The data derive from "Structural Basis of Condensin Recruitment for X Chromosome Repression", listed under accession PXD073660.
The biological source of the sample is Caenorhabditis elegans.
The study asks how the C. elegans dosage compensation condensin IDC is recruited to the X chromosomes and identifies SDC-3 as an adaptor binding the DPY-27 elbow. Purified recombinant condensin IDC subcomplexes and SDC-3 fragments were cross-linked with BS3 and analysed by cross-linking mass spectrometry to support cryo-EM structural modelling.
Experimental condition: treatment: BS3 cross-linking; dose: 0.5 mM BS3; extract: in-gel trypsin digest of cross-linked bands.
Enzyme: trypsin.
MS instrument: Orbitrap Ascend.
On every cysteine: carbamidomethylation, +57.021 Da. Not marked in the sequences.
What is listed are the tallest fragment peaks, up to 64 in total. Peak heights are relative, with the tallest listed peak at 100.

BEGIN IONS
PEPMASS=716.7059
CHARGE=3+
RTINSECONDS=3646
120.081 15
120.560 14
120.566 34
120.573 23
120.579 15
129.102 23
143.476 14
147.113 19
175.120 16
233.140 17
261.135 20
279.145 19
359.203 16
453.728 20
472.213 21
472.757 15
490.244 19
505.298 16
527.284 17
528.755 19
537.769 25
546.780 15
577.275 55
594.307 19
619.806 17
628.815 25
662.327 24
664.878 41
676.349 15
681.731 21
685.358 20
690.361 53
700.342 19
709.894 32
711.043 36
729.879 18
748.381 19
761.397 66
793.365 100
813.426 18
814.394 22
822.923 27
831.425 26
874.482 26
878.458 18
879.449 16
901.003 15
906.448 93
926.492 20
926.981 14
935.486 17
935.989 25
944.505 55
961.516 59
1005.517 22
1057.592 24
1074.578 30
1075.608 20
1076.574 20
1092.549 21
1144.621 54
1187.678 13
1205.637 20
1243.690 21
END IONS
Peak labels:
y1 +R	175.120
y3 +PS	359.203
y4 +M	490.244
y5 +S	577.275
y6 +L	690.361
y7 +A	761.397
y8 +L	874.482
y9 +S	961.516
y11 +LL	1187.678
y17^2	935.486
b2 +(+42.01)-VH	279.145
b10^2	594.307
b13^2 +SLA	729.879
y17-NH3^2	926.981
b2-H2O	261.135
b8-H2O^2	472.213
b9-H2O^2	528.755
b11-H2O^2	628.815
b12-H2O^2	685.358
y17^2 M+1	935.989
Candidate sequences:
- (+42.01)-VHINGCHTLLSLALSMPSR | 0.75
- other | 0.25
Neutral mass: 2147.096 Da